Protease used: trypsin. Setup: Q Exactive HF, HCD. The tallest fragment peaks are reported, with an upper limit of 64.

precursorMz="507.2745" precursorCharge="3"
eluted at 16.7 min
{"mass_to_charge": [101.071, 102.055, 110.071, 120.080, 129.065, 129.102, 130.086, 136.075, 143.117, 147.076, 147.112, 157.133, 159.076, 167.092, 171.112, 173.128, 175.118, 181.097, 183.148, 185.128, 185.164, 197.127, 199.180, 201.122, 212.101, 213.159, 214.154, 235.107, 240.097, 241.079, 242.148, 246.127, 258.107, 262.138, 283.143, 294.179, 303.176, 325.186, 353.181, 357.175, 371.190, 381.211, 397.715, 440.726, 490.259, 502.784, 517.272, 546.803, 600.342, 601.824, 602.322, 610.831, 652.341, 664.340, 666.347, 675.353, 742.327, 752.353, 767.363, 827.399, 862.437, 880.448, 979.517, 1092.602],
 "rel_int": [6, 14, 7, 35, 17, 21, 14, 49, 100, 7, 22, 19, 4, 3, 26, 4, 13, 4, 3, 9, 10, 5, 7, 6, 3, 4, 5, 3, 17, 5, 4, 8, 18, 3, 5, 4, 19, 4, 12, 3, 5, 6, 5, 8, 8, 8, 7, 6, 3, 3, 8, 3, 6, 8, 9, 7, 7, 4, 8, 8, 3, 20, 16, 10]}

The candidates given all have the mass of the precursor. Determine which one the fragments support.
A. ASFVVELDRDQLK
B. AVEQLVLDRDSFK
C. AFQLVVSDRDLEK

Answer B: AVEQLVLDRDSFK. Compare the matched b and y ions: 2 for A, 14 for B and 2 for C.

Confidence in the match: 99%
Identified fragments:
ion	m/z
Q immonium	101.07
E immonium	102.06
F immonium	120.08
y1-H2O	129.10
y1-NH3	130.09
a2	143.12
y1	147.11
b2	171.11
int. LV-CO	185.16
int. LV	213.16
int. QL-CO	214.15
int. SF	235.11
int. EQ-H2O	240.10
int. QL	242.15
int. EQ	258.11
y2	294.18
int. EQL-H2O	353.18
int. VEQ	357.18
int. EQL	371.19
y3	381.21
y7(2+)	440.73
y8(2+)	490.26
y9(2+)	546.80
y10-H2O(2+)	601.82
y10-NH3(2+)	602.32
y10(2+)	610.83
y5	652.34
y11-H2O(2+)	666.35
y11(2+)	675.35
y6	767.36
y7-H2O	862.44
y7	880.45
y8	979.52
y9	1092.60